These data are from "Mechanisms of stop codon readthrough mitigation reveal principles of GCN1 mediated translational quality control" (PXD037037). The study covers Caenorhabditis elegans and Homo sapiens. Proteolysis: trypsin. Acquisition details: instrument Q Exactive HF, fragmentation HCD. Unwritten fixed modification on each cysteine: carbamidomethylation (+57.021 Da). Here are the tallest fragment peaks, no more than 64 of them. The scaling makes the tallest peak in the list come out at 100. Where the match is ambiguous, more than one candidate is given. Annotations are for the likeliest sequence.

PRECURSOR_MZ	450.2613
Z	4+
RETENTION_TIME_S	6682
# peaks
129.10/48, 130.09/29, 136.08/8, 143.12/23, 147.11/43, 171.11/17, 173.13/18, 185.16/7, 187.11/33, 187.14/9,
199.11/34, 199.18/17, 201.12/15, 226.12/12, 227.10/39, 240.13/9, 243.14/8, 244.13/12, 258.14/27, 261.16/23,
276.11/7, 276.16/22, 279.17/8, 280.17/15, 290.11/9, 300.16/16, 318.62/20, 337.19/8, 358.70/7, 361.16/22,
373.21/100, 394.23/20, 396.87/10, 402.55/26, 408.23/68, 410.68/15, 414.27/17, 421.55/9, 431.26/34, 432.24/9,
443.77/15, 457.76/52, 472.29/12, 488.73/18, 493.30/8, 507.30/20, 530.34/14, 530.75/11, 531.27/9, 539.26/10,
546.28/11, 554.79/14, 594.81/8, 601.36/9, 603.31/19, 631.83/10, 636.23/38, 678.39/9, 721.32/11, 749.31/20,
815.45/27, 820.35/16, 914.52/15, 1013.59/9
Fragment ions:
y1	147.11
y2	276.16
y3	373.21
y3²⁺	187.11
b2	201.12
b6	678.39
b7	815.45
b7²⁺	408.23
b8	914.52
b8²⁺	457.76
b9	1013.59
b9²⁺	507.30
y1-H2O	129.10
y1-NH3	130.09
y2-H2O	258.14
a2	173.13
LEG internal	300.16
Peptide candidates:
1) VTLNHLHVVLEGIPEK [firm, 99%]
Elemental formula: C82H136N22O23
Monoisotopic mass: 1797.0149 Da
Precursor error: +0.7 ppm
Cleavages seen: 8 of 15
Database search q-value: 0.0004
Source protein: Nuclear anchorage protein 1 (anc-1, Q9N4M4)
Protein's organism: Caenorhabditis elegans
Residues whose order the peaks leave open: V1-T2, L3-L6, L10-I13